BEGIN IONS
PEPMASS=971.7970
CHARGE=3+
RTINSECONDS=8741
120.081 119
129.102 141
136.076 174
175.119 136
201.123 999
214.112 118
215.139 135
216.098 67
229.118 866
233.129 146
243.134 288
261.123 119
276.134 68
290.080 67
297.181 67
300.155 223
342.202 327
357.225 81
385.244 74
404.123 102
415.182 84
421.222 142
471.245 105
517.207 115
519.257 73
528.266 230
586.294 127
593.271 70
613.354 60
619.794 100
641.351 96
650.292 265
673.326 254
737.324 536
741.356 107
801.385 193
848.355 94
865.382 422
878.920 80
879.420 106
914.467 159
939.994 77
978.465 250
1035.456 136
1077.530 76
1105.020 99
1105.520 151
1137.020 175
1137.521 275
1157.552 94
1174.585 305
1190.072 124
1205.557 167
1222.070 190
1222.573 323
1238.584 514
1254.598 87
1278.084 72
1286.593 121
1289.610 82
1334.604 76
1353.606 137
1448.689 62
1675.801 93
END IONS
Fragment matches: 175.119 is y1, 421.222 is y3, 593.271 is y5, 650.292 is y6, 737.324 is y7, 865.382 is y8, 978.465 is y9, 1238.584 is y11, 619.794 is y11 2+, 1353.606 is y12, 741.356 is y13 2+, 878.920 is y15 2+, 1137.020 is y19 2+, 1222.070 is y21 2+, 1286.593 is y22 2+, 229.118 is b2, 342.202 is b3, 471.245 is b4, 528.266 is b5, 641.351 is b6, 801.385 is b7, 1157.552 is b10, 1675.801 is b14, 357.225 is y3-CH4SO, 586.294 is y6-CH4SO, 673.326 is y7-CH4SO, 848.355 is y8-NH3, 914.467 is y9-CH4SO, 1077.530 is y10-CH4SO, 1174.585 is y11-CH4SO, 1289.610 is y12-CH4SO, 1105.020 is y19-CH4SO 2+, 1190.072 is y21-CH4SO 2+, 1254.598 is y22-CH4SO 2+, 1278.084 is y22-NH3 2+, 201.123 is a2, 613.354 is a6, 215.139 is internal LE-CO, 216.098 is internal QS, 233.129 is internal PY-CO, 243.134 is internal LE, 261.123 is internal PY, 276.134 is internal FQ, 290.080 is internal C(+57.02)E, 300.155 is internal LEG, 404.123 is internal C(+57.02)EN, 517.207 is internal IC(+57.02)EN, 519.257 is internal FQKD, 120.081 is immonium F, 136.076 is immonium Y, 879.420 is y15 2+ isotope, 1105.520 is y19-CH4SO 2+ isotope, 1137.521 is y19 2+ isotope, 1222.573 is y21 2+ isotope
Proposed peptides:
1) DILEGIC(+57.02)ENLFQKDPYLQSGGDM(+15.99)VR	99%
Mods: carbamidomethylation on C7 and oxidation on M23
Precursor error: +0.2 ppm
Matched intensity: 91%
Bonds covered: 17 of 24
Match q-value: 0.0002
Observed mass: 2912.369 Da

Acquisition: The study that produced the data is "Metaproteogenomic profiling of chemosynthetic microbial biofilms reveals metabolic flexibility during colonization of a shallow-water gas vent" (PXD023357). Sample details: organism: microbial mat metagenome (Epsilon- and Gammaproteobacteria); material: filamentous microbial biofilm; setting: shallow-water marine gas vent, about 3 m depth; extract: total protein, Laemmli buffer and urea, in-gel trypsin digest; method: label-free nanoLC-MS/MS, C18, Q Exactive HF, data-dependent acquisition. Protein digestion was performed with trypsin.